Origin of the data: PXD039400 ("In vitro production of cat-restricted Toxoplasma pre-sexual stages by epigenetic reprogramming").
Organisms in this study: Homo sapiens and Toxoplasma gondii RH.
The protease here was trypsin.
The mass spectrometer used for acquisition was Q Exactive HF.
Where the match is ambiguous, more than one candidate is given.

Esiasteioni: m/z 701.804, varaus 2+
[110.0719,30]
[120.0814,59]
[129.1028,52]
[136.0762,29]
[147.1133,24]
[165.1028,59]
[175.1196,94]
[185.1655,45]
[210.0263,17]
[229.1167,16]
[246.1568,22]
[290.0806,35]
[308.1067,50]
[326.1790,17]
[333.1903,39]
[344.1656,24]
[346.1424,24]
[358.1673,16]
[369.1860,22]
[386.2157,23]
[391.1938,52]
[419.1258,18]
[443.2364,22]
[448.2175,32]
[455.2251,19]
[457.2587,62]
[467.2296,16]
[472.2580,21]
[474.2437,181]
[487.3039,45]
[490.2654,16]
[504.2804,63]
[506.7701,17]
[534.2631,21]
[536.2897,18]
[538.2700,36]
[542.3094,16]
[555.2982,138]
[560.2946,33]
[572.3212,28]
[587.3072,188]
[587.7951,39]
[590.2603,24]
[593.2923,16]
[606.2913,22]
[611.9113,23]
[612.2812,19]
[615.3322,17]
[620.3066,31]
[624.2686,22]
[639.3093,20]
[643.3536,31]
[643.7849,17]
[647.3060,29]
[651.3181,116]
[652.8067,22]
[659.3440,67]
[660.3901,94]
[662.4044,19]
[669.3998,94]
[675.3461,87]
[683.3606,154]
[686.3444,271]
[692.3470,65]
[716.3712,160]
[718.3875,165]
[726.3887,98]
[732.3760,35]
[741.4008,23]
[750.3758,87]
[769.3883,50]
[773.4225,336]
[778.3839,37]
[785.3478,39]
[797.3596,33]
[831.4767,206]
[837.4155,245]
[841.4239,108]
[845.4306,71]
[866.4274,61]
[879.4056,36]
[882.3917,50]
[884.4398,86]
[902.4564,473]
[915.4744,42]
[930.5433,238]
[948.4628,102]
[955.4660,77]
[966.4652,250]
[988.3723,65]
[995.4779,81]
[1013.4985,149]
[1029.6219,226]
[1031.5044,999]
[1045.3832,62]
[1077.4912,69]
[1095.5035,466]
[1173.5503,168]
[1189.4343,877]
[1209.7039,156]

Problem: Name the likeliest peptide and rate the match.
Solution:
1) FC[+57.0215]EESVM[+15.9949]ISER (firm)

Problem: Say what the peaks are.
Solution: y1+ at 175.1196 | y3+ at 391.1938 | y4+ at 504.2804 | y5+ at 651.3181 | y6+ at 750.3758 | y7+ at 837.4155 | y8+ at 966.4652 | y9+ at 1095.5035 | b2+ at 308.1067 | y6-H2O+ at 732.3760 | y7-CH4SO+ at 773.4225 | y8-CH4SO+ at 902.4564 | y8-H2O+ at 948.4628 | y9-CH4SO+ at 1031.5044 | y9-H2O+ at 1077.4912 | imm. F at 120.0814

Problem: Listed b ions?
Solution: b2.

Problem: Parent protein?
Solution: Putative transmembrane protein (BN1205_067575, A0A125YZE9, Toxoplasma gondii), residues 60 to 70.

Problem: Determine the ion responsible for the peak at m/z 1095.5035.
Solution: At m/z 1095.5035: y9+, corresponding to the last 9 residues (EESVMISER), charge 1+.